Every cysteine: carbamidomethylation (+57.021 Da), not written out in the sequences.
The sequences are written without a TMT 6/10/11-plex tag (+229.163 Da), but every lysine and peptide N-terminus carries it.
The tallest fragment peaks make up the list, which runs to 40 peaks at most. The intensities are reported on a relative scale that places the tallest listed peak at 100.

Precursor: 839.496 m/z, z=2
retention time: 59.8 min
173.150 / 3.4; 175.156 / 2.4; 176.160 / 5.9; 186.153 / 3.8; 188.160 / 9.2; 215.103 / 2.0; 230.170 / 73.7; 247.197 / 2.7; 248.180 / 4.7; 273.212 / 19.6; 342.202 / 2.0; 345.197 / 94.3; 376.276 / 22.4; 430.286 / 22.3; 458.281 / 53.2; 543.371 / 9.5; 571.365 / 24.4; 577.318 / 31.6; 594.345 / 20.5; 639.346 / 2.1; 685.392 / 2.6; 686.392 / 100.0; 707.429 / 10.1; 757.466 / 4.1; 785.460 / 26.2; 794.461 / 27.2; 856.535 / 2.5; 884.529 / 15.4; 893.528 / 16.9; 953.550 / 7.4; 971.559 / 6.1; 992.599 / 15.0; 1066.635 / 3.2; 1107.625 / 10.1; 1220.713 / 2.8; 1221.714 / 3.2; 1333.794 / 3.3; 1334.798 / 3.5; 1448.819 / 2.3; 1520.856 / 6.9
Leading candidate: DLIDVVSLW(+31.99)K
Confidence: strong, 90%
PTMs: dioxidation on W9
Calculated mass: 1676.9755 Da
Bond coverage: 9 of 9
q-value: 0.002
Peak identities:
376.276 y1
594.345 y2
707.429 y3
794.461 y4
893.528 y5
992.599 y6
1107.625 y7
1220.713 y8
1333.794 y9
345.197 b1
458.281 b2
571.365 b3
686.392 b4
785.460 b5
884.529 b6
971.559 b7
577.318 y2-NH3
953.550 b7-H2O
1066.635 b8-H2O
430.286 a2
543.371 a3
757.466 a5
856.535 a6
215.103 internal-DV
342.202 internal-LID
230.170 intact tag
1221.714 y8 M+1
1334.798 y9 M+1

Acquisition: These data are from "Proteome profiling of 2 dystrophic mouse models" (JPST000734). The biological source of the sample is Mus musculus. Sample conditions: strain: C57BL/6 background; material: tibialis anterior muscle; health: mixed: healthy and Duchenne muscular dystrophy models; time: 80 weeks of age; multiplexed genotypes: wild type, mdx, mdx52 (3 mice each); fraction: IEF fraction 26. Proteins were subjected to digestion with trypsin. The measurements used Q Exactive as the mass spectrometer and HCD for fragmentation.